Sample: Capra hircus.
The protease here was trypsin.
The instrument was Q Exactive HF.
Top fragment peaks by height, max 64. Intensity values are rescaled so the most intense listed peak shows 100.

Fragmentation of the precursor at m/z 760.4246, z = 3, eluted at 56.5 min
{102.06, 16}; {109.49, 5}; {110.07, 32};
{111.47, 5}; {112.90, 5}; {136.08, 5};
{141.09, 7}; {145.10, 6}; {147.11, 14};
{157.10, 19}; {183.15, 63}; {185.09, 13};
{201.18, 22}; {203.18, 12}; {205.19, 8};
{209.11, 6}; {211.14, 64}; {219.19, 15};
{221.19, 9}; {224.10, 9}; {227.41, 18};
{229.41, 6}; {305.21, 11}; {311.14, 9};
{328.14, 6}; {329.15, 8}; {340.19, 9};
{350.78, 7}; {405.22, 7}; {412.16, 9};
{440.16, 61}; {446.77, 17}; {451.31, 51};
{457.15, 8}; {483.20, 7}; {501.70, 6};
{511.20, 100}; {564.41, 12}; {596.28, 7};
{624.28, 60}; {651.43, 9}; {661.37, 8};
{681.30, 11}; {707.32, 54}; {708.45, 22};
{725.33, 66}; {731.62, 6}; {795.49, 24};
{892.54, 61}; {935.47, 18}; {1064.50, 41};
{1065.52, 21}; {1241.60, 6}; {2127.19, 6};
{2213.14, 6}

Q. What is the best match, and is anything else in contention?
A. [+42.0106]-MEHAITPLEPLLPSGSLK[+304.2054], high

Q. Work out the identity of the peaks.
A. 511.20 b4 | 725.33 b6 | 211.14 internal-PL | 183.15 internal-PL-CO | 440.16 b3 | 892.54 y6 | 624.28 b5 | 707.32 b6-H2O | 451.31 y1 | 1064.50 b9 | 110.07 imm. H | 795.49 y5 | 708.45 y4 | 157.10 internal-PS-CO | 935.47 b8 | 446.77 y6++ | 102.06 imm. E | 185.09 internal-PS | 564.41 y2 | 305.21 tag ion | 340.19 internal-PLE | 412.16 a3 | 651.43 y3 | 329.15 internal-PSGS | 596.28 a5

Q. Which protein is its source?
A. Thiamine pyrophosphokinase (TPK1, A0A452EDU3), residues 1 to 18 (other genes whose proteins hold it: 2).

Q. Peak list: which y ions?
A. y1, y2, y3, y4, y5 and y6.

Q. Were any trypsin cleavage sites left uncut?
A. Missed cleavages: none.

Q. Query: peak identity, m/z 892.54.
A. m/z: 892.54 | Ion: y6 | Description: the last 6 residues (PSGSLK), charge 1+